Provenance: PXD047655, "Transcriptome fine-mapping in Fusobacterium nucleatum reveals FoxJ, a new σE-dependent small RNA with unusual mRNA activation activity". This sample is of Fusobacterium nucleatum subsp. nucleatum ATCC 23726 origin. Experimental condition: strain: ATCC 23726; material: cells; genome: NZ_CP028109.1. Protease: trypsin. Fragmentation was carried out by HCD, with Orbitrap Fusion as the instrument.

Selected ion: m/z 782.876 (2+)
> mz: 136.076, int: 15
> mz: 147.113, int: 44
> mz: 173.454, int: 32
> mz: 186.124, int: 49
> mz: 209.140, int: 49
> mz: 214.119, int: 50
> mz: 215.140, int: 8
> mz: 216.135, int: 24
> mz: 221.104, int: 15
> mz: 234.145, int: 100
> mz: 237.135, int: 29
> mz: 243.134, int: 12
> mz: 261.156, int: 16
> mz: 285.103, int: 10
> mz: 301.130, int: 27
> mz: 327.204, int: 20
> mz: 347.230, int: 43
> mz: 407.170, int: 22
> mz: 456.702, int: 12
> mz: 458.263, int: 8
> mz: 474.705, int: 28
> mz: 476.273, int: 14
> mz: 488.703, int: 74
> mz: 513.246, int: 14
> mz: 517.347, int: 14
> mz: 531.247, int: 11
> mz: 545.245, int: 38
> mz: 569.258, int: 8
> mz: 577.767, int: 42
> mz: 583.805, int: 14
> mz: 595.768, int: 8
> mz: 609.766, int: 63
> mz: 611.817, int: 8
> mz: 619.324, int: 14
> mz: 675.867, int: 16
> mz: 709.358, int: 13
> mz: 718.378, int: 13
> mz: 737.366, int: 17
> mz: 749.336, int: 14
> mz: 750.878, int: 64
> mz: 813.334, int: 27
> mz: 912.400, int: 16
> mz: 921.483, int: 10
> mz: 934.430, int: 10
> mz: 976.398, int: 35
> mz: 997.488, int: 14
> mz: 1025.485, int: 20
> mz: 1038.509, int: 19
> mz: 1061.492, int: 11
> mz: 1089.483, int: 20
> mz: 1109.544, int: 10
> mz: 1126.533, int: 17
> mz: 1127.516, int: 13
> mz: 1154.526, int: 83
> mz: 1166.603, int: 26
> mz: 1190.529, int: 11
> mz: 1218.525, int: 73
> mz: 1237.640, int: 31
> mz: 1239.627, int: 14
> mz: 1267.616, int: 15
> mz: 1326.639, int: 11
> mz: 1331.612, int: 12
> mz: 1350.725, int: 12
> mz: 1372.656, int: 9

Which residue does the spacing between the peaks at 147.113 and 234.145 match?
Delta = 87.032; match: serine (S) (residue mass 87.032).

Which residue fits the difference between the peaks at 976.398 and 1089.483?
That is a gap of 113.085, so it matches leucine or isoleucine (L/I) (residue mass 113.084).

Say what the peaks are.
[(147.113, "y1"), (234.145, "y2"), (347.230, "y3"), (476.273, "y4"), (709.358, "y11^2+"), (285.103, "b2"), (569.258, "b4"), (813.334, "b6"), (407.170, "b6^2+"), (976.398, "b7"), (488.703, "b7^2+"), (1089.483, "b8"), (545.245, "b8^2+"), (1218.525, "b9"), (609.766, "b9^2+"), (1331.612, "b10"), (216.135, "y2-H2O"), (458.263, "y4-H2O"), (221.104, "b2-CH4SO"), (749.336, "b6-CH4SO"), (912.400, "b7-CH4SO"), (1025.485, "b8-CH4SO"), (1154.526, "b9-CH4SO"), (1267.616, "b10-CH4SO"), (1061.492, "a8"), (1190.529, "a9"), (750.878, "precursor-CH4SO^2+"), (215.140, "int. LE-CO"), (243.134, "int. LE"), (136.076, "immonium Y")]

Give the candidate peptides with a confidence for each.
  M[Oxidation]HQRDEYLEISK | 0.99

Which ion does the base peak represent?
That's y2 at m/z 234.145, in other words the last 2 residues (SK), charge 1+.

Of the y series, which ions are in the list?
y1, y2, y3, y4 and y11.

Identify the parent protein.
Putative dipeptidase (pepD2, D5RFX7), residues 424 to 435.

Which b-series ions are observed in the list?
b2, b4, b6, b7, b8, b9 and b10.